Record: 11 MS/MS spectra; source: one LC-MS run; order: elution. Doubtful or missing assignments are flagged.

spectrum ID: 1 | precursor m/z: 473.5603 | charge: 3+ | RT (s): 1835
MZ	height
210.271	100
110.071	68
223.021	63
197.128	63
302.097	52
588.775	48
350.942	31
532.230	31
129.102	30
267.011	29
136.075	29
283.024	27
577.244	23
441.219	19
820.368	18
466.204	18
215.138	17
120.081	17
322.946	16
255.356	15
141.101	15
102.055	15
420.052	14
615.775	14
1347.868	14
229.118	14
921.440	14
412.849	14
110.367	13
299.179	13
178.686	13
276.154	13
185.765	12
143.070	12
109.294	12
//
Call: ELLDQN(+0.98)KGDEEK
ID confidence: 85%
Close rivals: none of these, probability 15%
Monoisotopic mass: 1417.6573 Da | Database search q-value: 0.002 | Measured neutral mass: 1417.659 Da
Peak annotations: 102.055 -> a1, 129.102 -> y1-H2O, 215.138 -> a2, 276.154 -> y2, 302.097 -> internal GDE, 441.219 -> b8-H2O 2+, 466.204 -> y8-NH3 2+, 532.230 -> y9 2+, 577.244 -> y5, 588.775 -> y10 2+, 820.368 -> y7

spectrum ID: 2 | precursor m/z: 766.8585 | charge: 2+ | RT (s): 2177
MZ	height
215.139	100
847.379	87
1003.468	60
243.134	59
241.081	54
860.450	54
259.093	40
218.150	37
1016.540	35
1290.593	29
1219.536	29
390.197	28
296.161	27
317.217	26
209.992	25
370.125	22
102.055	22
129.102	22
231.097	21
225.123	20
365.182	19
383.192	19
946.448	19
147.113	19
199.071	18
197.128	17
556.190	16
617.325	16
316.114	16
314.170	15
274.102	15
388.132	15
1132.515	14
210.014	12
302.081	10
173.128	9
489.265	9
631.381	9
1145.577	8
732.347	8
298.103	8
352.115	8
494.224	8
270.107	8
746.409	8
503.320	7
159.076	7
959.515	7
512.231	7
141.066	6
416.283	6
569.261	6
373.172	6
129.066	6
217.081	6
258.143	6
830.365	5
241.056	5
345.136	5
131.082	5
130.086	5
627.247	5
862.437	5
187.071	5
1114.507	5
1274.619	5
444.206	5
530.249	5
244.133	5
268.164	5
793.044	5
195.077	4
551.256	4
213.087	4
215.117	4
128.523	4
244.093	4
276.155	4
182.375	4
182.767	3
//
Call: EIASEGVN(+0.98)DQVNEK
ID confidence: 99%
Close rivals: none
Monoisotopic mass: 1531.7002 Da | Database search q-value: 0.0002 | Organism: Arabidopsis thaliana | Measured neutral mass: 1531.702 Da
Peak annotations: 102.055 -> a1, 129.102 -> y1-H2O, 130.086 -> y1-NH3, 131.082 -> internal AS-CO, 141.066 -> internal AS-H2O, 147.113 -> y1, 159.076 -> internal AS, 187.071 -> internal EG, 199.071 -> internal SE-H2O, 215.139 -> a2, 217.081 -> internal SE, 225.123 -> b2-H2O, 243.134 -> b2, 244.093 -> internal DQ, 258.143 -> y2-H2O, 274.102 -> internal SEG, 276.155 -> y2, 296.161 -> b3-H2O, 314.170 -> b3, 373.172 -> y3-NH3, 383.192 -> b4-H2O, 390.197 -> y3, 489.265 -> y4, 512.231 -> b5-H2O, 530.249 -> b5, 569.261 -> b6-H2O, 617.325 -> y5, 732.347 -> y6, 847.379 -> y7, 946.448 -> y8, 1003.468 -> y9, 1114.507 -> y10-H2O, 1132.515 -> y10, 1219.536 -> y11, 1290.593 -> y12

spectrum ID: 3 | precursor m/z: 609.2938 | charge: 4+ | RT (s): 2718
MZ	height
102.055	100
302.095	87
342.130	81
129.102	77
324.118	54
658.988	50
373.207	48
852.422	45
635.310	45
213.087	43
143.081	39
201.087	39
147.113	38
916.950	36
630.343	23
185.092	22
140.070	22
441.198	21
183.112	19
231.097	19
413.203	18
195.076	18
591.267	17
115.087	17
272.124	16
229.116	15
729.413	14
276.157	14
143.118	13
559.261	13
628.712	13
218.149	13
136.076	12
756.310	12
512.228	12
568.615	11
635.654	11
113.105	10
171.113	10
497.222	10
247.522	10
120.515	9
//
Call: ETEVAAEADTKETEEAVKEPEK isolated at M+1
ID confidence: 90%
Close rivals: none
Monoisotopic mass: 2432.1442 Da | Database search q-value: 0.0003 | Measured neutral mass: 2433.146 Da (M+1 peak)
Peak annotations: 102.055 -> a1, 115.087 -> internal AA-CO, 129.102 -> y1-H2O, 143.081 -> internal AA, 143.118 -> internal VA-CO, 147.113 -> y1, 171.113 -> internal VA, 201.087 -> internal AE, 213.087 -> b2-H2O, 229.116 -> internal EV, 231.097 -> b2, 272.124 -> internal AAE, 276.157 -> y2, 342.130 -> b3-H2O, 373.207 -> y3, 441.198 -> b4-H2O, 512.228 -> b5-H2O, 568.615 -> y15 3+, 630.343 -> y5, 635.310 -> y17 3+, 658.988 -> y18 3+, 729.413 -> y6, 852.422 -> y15 2+, 916.950 -> y16 2+

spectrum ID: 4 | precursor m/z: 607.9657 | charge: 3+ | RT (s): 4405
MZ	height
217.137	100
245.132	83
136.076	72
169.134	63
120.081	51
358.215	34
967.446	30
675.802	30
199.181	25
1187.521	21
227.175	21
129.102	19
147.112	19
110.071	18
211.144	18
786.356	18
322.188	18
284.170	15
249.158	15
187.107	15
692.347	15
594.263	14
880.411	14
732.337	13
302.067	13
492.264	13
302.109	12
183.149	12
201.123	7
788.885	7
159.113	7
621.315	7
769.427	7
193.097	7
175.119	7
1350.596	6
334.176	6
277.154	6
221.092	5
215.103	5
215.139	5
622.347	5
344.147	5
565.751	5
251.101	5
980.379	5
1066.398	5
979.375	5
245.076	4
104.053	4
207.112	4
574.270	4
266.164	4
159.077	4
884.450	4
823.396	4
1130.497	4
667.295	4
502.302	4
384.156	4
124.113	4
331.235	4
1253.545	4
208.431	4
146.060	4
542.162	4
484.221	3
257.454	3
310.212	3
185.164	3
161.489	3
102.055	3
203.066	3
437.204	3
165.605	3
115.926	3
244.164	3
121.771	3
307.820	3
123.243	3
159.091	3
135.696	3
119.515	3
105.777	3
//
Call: IMLLYGYSGMAEHAHK isolated at M+1
ID confidence: 99%
Close rivals: none
Monoisotopic mass: 1819.8749 Da | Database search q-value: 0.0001 | Measured neutral mass: 1820.875 Da (M+1 peak)
Peak annotations: 102.055 -> immonium E, 104.053 -> immonium M, 110.071 -> immonium H, 129.102 -> y1-H2O, 136.076 -> immonium Y, 147.112 -> y1, 193.097 -> internal YG-CO, 199.181 -> internal LL-CO, 217.137 -> a2, 221.092 -> internal YG, 227.175 -> internal LL, 245.132 -> b2, 249.158 -> internal LY-CO, 251.101 -> internal YS, 277.154 -> internal LY, 284.170 -> y2, 334.176 -> internal LYG, 358.215 -> b3, 384.156 -> internal YGY, 484.221 -> y9 2+, 492.264 -> y4, 565.751 -> y10 2+, 594.263 -> y11 2+, 621.315 -> y5, 667.295 -> y12-NH3 2+, 675.802 -> y12 2+, 692.347 -> y6, 732.337 -> y13 2+, 788.885 -> y14 2+, 823.396 -> y7, 880.411 -> y8, 967.446 -> y9, 1130.497 -> y10, 1187.521 -> y11, 1350.596 -> y12

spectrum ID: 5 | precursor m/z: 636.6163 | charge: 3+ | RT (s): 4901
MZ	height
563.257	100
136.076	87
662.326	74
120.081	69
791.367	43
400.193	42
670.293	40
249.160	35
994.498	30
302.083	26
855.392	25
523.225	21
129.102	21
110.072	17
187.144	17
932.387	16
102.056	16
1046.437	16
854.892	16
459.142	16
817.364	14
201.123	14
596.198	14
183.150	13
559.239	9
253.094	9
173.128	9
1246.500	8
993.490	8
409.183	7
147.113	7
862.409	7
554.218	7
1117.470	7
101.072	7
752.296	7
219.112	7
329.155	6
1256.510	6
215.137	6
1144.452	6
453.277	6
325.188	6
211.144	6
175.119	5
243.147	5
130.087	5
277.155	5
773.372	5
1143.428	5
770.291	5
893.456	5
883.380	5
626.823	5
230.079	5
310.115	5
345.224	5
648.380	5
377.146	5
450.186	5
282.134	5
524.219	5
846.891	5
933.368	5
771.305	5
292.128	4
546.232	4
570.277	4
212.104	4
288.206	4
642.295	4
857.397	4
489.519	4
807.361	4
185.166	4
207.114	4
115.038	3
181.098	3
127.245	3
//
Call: DHGVNFFDNAEVYAN(-17.03)GR
ID confidence: 70%
Close rivals: none of these, probability 30%
Measured neutral mass: 1906.827 Da
Peak annotations: 102.056 -> immonium E, 110.072 -> immonium H, 120.081 -> immonium F, 136.076 -> immonium Y, 175.119 -> y1, 230.079 -> internal DN, 253.094 -> b2, 282.134 -> y5 2+, 310.115 -> b3, 329.155 -> y3, 377.146 -> internal FDN, 400.193 -> y4, 409.183 -> b4, 523.225 -> b5, 559.239 -> b10 2+, 563.257 -> y5, 642.295 -> a6, 662.326 -> y6, 670.293 -> b6, 791.367 -> y7, 817.364 -> b7, 862.409 -> y8, 932.387 -> b8, 1046.437 -> b9, 1117.470 -> b10, 1246.500 -> b11

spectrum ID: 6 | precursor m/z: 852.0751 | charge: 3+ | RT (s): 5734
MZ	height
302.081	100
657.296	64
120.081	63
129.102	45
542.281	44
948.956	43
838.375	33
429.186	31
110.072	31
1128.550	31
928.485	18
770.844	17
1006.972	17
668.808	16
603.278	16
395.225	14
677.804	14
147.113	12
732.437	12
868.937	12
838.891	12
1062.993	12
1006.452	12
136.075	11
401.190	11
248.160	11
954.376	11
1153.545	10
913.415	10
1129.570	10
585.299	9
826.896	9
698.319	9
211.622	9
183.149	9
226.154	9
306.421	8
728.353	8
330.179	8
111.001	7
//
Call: SGFHIDPYHGDKAAESLADFFTK isolated at M+1
ID confidence: 99%
Close rivals: none
Monoisotopic mass: 2552.1972 Da | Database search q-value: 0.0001 | Measured neutral mass: 2553.203 Da (M+1 peak)
Peak annotations: 110.072 -> immonium H, 120.081 -> immonium F, 129.102 -> y1-H2O, 136.075 -> immonium Y, 147.113 -> y1, 248.160 -> y2, 395.225 -> y3, 401.190 -> a4, 429.186 -> b4, 542.281 -> b5, 657.296 -> b6, 668.808 -> b12-H2O 2+, 677.804 -> b12 2+, 698.319 -> internal PYHGDK, 728.353 -> y6, 913.415 -> b17 2+, 928.485 -> y8, 948.956 -> b18 2+, 1006.452 -> b19 2+, 1062.993 -> y19 2+, 1128.550 -> y10, 1153.545 -> b21 2+

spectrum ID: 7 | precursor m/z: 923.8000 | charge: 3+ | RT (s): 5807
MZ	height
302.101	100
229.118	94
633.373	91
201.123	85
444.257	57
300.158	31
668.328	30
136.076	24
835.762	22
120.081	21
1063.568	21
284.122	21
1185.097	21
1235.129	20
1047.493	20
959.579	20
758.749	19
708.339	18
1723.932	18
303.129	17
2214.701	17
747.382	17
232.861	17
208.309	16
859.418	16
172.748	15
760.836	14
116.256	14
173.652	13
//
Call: DLATNESWLELHEAAEGGLVPGFGKK isolated at M+1
ID confidence: 55%
Close rivals: DLATN(+0.98)ESWLELHEAAEGGLVPGFGKK, probability 5%; none of these, probability 40%
The 1 Da shift has two readings: isotope or deamidation.
Measured neutral mass: 2768.378 Da (M+1 peak)
Peak annotations (first sequence): 120.081 -> immonium F, 201.123 -> a2, 229.118 -> b2, 300.158 -> b3, 633.373 -> y6, 959.579 -> y10, 1235.129 -> y23 2+

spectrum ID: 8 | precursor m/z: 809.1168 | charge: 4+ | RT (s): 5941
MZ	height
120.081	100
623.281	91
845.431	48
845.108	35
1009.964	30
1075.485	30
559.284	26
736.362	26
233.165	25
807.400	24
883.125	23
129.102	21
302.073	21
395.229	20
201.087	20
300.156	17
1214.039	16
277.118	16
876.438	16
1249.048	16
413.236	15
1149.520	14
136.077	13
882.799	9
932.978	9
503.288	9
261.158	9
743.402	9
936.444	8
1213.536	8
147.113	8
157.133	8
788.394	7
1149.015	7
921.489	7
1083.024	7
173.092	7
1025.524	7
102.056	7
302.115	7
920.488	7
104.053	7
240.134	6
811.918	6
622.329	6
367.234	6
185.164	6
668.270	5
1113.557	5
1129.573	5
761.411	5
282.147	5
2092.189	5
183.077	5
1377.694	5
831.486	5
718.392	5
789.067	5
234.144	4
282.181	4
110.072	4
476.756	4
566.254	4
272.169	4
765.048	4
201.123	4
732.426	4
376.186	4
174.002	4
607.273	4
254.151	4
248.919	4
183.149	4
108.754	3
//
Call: GKPVDFVLC(+57.02)IGDDRSDEDMFEAIGNAM(+15.99)SK isolated at M+1
ID confidence: 90%
Close rivals: none
Monoisotopic mass: 3231.4523 Da | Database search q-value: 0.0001 | Organism: Arabidopsis thaliana | Measured neutral mass: 3232.438 Da (M+1 peak)
Peak annotations: 102.056 -> immonium E, 104.053 -> immonium M, 120.081 -> immonium F, 129.102 -> y1-H2O, 147.113 -> y1, 234.144 -> y2, 240.134 -> b5-H2O 2+, 559.284 -> y6-CH4SO, 566.254 -> y5, 623.281 -> y6, 736.362 -> y7, 743.402 -> b7, 807.400 -> y8, 936.444 -> y9, 1009.964 -> b18 2+, 1075.485 -> b19 2+, 1149.015 -> b20 2+, 1149.520 -> b20 2+ iso1, 1213.536 -> b21 2+, 1214.039 -> b21 2+ iso1, 1249.048 -> b22 2+

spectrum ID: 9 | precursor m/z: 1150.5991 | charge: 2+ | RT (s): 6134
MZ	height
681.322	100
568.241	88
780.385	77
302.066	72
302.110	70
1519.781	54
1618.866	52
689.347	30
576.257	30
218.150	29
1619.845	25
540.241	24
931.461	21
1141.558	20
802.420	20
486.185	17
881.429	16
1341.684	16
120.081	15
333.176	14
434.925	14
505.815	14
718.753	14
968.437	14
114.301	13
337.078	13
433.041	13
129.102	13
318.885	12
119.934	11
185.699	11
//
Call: SVEDHIVTSSSLLEILNEDAK isolated at M+1
ID confidence: 90%
Close rivals: none
Monoisotopic mass: 2298.1591 Da | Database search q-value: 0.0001 | Measured neutral mass: 2299.184 Da (M+1 peak)
Peak annotations: 129.102 -> y1-H2O, 218.150 -> y2, 333.176 -> y3, 540.241 -> a5, 568.241 -> b5, 576.257 -> y5, 681.322 -> b6, 689.347 -> y6, 780.385 -> b7, 802.420 -> y7, 881.429 -> b8, 931.461 -> y8, 1141.558 -> prec-NH3 2+, 1519.781 -> y14, 1618.866 -> y15

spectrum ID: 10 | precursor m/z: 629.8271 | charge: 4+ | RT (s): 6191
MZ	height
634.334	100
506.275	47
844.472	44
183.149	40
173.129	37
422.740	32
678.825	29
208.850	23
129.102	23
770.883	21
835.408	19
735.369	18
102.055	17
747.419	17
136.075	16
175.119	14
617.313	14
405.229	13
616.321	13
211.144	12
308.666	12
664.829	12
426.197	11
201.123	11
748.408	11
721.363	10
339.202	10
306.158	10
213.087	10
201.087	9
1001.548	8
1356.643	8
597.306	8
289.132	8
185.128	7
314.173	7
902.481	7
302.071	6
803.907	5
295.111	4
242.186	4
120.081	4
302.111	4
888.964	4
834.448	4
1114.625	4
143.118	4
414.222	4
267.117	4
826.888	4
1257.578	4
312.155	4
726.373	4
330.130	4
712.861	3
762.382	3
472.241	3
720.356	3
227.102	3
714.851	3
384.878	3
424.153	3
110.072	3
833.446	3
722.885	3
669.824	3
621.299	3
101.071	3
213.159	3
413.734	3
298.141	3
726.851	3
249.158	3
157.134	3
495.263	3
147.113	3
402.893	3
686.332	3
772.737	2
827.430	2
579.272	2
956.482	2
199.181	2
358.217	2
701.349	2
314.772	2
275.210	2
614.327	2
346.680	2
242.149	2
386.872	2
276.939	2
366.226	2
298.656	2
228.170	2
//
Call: LKEDLDDNWEVLAEPIQTVMR isolated at M+2
ID confidence: 85%
Close rivals: none of these, probability 15%
Monoisotopic mass: 2513.2472 Da | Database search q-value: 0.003 | Measured neutral mass: 2515.279 Da (M+2 peak)
Peak annotations: 101.071 -> immonium Q, 102.055 -> immonium E, 175.119 -> y1, 242.186 -> b2, 289.132 -> y2-NH3, 298.141 -> internal AEP, 306.158 -> y2, 308.666 -> y5-H2O 2+, 314.173 -> internal LAE, 339.202 -> internal PIQ, 405.229 -> y3, 413.734 -> y7-H2O 2+, 414.222 -> y7-NH3 2+, 422.740 -> y7 2+, 506.275 -> y4, 616.321 -> y5-H2O, 617.313 -> y5-NH3, 634.334 -> y5, 726.851 -> b12-H2O 2+, 747.419 -> y6, 826.888 -> b14-H2O 2+, 844.472 -> y7, 956.482 -> y8-NH3

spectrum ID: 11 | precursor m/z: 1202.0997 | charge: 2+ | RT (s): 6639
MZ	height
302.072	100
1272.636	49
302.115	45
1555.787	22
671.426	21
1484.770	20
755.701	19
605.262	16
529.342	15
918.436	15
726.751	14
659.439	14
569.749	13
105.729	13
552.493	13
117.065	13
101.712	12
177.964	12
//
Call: DGM(+15.99)TALELAEAENQLEAAQIIR isolated at M+1
ID confidence: 60%
Close rivals: none of these, probability 40%
Measured neutral mass: 2402.185 Da (M+1 peak)
Peak annotations: 529.342 -> y4, 605.262 -> b6, 671.426 -> y6, 918.436 -> b9, 1484.770 -> y13, 1555.787 -> y14

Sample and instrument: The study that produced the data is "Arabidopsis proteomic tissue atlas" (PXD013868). The sample derives from Arabidopsis thaliana. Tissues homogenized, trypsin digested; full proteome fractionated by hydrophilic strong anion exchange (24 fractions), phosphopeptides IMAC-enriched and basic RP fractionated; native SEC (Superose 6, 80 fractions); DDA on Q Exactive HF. Cleaved with trypsin. Precursors were fragmented using HCD; instrument: Q Exactive HF.